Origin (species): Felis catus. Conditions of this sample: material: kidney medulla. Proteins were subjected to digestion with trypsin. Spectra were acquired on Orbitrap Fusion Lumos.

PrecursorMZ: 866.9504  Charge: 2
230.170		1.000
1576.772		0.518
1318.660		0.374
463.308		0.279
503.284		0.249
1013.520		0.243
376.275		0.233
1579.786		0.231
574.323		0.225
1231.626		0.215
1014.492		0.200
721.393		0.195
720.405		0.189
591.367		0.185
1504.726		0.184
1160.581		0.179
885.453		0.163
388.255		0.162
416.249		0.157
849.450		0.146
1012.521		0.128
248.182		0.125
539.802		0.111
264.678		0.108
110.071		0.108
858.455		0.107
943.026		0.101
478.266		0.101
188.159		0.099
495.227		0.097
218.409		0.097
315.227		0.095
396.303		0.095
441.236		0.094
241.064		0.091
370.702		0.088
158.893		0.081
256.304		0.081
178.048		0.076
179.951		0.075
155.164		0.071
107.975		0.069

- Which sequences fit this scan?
  (+229.16)-WSAFYEEQSK(+229.16) 99%

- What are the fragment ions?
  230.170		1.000 cleaved tag
1576.772		0.518 ?
1318.660		0.374 ?
463.308		0.279 y2
503.284		0.249 b2
1013.520		0.243 ?
376.275		0.233 y1
1579.786		0.231 ?
574.323		0.225 b3
1231.626		0.215 ?
1014.492		0.200 ?
721.393		0.195 b4
720.405		0.189 y4
591.367		0.185 y3
1504.726		0.184 ?
1160.581		0.179 ?
885.453		0.163 ?
388.255		0.162 a1
416.249		0.157 b1
849.450		0.146 y5
1012.521		0.128 y6
248.182		0.125 ?
539.802		0.111 ?
264.678		0.108 ?
110.071		0.108 ?
858.455		0.107 ?
943.026		0.101 ?
478.266		0.101 ?
188.159		0.099 ?
495.227		0.097 ?
218.409		0.097 ?
315.227		0.095 ?
396.303		0.095 ?
441.236		0.094 ?
241.064		0.091 ?
370.702		0.088 ?
158.893		0.081 ?
256.304		0.081 ?
178.048		0.076 ?
179.951		0.075 ?
155.164		0.071 ?
107.975		0.069 ?

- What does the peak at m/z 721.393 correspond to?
  The peak at m/z 721.393 is assigned to b4, which represents the first 4 residues (WSAF), charge 1+.

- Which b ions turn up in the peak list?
  b1, b2, b3 and b4.

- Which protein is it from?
  Angiotensin-converting enzyme 2 (ACE2, Q56H28), residues 69 to 78 (not unique: other genes encoding it, 1).

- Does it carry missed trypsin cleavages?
  None present.